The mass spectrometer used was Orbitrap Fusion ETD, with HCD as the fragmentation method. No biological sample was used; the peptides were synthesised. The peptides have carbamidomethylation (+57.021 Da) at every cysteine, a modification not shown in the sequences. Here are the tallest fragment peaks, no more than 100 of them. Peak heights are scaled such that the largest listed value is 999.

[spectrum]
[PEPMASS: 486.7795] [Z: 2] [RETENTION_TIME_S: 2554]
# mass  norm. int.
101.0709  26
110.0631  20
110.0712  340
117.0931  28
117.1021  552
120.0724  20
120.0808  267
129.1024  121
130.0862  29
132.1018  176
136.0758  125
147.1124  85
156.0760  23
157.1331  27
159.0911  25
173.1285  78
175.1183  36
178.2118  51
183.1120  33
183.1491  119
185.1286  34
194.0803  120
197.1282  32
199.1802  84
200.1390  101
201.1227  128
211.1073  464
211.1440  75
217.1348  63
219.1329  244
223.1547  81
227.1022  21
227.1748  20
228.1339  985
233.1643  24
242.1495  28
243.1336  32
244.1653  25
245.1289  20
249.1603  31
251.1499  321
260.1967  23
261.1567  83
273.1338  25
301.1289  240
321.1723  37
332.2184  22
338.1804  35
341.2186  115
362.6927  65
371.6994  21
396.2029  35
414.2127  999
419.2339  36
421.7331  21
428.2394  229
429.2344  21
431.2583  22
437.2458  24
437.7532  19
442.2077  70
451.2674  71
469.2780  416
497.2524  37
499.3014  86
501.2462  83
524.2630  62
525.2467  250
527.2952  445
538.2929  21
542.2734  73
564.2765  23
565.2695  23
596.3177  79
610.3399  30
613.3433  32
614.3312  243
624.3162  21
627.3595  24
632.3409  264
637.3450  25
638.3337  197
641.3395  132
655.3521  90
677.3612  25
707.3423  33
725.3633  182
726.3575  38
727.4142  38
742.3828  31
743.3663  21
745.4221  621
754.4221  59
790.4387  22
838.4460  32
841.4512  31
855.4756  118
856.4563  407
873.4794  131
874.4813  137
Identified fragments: 414.2127 [LYH internal]; 228.1339 [b2]; 745.4221 [y6]; 211.1073 [b2-NH3]; 527.2952 [LYHL internal]; 469.2780 [y4]; 856.4563 [y7-NH3]; 110.0712 [H immonium]; 251.1499 [HL internal]; 632.3409 [y5]; 219.1329 [y2]; 614.3312 [y5-H2O]; 301.1289 [YH internal]; 428.2394 [y7-H2O^2+]; 132.1018 [y1]; 874.4813 [y7 M+1]; 641.3395 [b5]; 873.4794 [y7]; 201.1227 [y2-H2O]; 136.0758 [Y immonium]; 855.4756 [y7-H2O]; 341.2186 [b3]; 200.1390 [a2]; 501.2462 [YHLS internal]; 223.1547 [HL-CO internal]; 542.2734 [QLYH internal]; 451.2674 [y4-H2O]; 754.4221 [b6]; 727.4142 [y6-H2O]; 321.1723 [b5^2+]; 338.1804 [HLS internal]; 613.3433 [a5]; 841.4512 [b7]; 242.1495 [QL internal]; 101.0709 [Q immonium]; 273.1338 [YH-CO internal]; 437.2458 [y7^2+]; 332.2184 [y3]; 624.3162 [b5-NH3]; 437.7532 [y7^2+ M+1]
Ranking: {"VQLYHLSL": "very strong"}
Formula: C46H73N11O12 | Share of listed intensity explained: 68% | Cleavages seen: 7 of 7 | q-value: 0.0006 | Cleavage: one end was not made by the enzyme | Order not fixed by the main ion series: none